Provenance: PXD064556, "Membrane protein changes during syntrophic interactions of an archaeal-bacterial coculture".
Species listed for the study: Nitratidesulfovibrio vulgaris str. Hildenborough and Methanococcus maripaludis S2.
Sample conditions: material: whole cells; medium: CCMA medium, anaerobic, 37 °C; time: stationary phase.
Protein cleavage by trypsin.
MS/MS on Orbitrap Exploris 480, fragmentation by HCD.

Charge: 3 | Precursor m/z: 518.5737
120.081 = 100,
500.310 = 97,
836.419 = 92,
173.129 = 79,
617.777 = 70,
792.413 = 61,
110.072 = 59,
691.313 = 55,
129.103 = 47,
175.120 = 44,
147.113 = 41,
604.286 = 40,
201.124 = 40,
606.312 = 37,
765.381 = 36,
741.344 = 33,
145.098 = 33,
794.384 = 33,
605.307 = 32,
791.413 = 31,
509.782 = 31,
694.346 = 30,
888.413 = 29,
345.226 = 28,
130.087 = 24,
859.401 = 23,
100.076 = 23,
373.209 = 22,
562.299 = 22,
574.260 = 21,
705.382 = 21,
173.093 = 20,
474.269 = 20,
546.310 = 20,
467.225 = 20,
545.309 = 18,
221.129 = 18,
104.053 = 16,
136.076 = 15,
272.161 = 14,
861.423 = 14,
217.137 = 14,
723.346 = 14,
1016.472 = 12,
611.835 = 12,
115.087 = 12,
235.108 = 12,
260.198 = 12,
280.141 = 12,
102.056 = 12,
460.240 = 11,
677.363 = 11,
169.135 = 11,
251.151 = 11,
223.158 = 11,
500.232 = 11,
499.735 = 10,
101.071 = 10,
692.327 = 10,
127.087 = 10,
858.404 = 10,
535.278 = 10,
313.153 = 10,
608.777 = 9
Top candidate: ATFSMQFHHYER (0.99)
Precursor error: +7.2 ppm | Matched intensity: 35% | Backbone bonds with an ion: 9 of 11 | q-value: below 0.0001 | Source protein: Elongation factor G (fusA, Q72CI3) | Measured neutral mass: 1552.699 Da
Peak labels: imm(Q) (101.071) | imm(E) (102.056) | imm(M) (104.053) | imm(H) (110.072) | imm(F) (120.081) | imm(Y) (136.076) | a_2 (145.098) | b_2 (173.093) | y_1 (175.120) | y_3 (467.225) | y_7-H2O++ (499.735) | y_7-NH3++ (500.232) | y_8++ (574.260) | y_4 (604.286) | y_9-H2O++ (608.777) | y_9++ (617.777) | y_10++ (691.313) | y_5 (741.344) | y_6 (888.413) | y_7 (1016.472)
Looks chimeric with: SLAASFSPEK (2+), giving y_1 (147.113) | b_2 (201.124) | b_3 (272.161) | y_3 (373.209) | y_4 (460.240) | y_6 (694.346) | y_7 (765.381) | y_8 (836.419)